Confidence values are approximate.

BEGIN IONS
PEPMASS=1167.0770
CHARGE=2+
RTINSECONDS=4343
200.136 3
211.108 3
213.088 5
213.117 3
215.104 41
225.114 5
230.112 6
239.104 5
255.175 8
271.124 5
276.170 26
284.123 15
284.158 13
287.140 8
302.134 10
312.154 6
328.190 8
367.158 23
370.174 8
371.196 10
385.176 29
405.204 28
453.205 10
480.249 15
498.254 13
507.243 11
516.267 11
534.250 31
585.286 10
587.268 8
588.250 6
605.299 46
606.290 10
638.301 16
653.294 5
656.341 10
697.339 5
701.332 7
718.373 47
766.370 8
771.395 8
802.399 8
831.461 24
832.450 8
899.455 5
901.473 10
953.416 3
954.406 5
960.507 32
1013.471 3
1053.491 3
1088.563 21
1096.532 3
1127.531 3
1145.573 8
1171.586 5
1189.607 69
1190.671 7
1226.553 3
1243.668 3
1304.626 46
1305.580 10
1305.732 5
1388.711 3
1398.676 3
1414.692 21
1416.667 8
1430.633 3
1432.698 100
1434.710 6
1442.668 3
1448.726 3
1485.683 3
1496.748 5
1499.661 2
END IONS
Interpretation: DVSTLSAQVQDTQELLAEETR
P(correct): 99%
PTMs: none
Error: +0.0 ppm
Cleavages seen: 15 of 20
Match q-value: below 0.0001
Order not shown by the fragments: D1-V2, T4-L5, S6-Q8, T20-R21
Fragment annotation:
* 215.104 = b2
* 276.170 = y2
* 284.123 = b3-H2O
* 302.134 = b3
* 371.196 = int(QEL)
* 385.176 = b4-H2O
* 405.204 = y3
* 498.254 = b5-H2O
* 516.267 = b5
* 534.250 = y4
* 585.286 = b6-H2O
* 587.268 = y5-H2O
* 605.299 = y5
* 718.373 = y6
* 766.370 = y13²⁺
* 802.399 = b8
* 831.461 = y7
* 901.473 = b9
* 960.507 = y8
* 1088.563 = y9
* 1127.531 = b11-NH3
* 1171.586 = y10-H2O
* 1189.607 = y10
* 1304.626 = y11
* 1414.692 = y12-H2O
* 1432.698 = y12
* 1485.683 = b14-NH3

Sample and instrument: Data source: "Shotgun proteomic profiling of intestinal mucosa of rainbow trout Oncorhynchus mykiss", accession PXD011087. Source organism: Oncorhynchus mykiss. Digestion of the proteins employed trypsin. Instrument = TripleTOF 5600.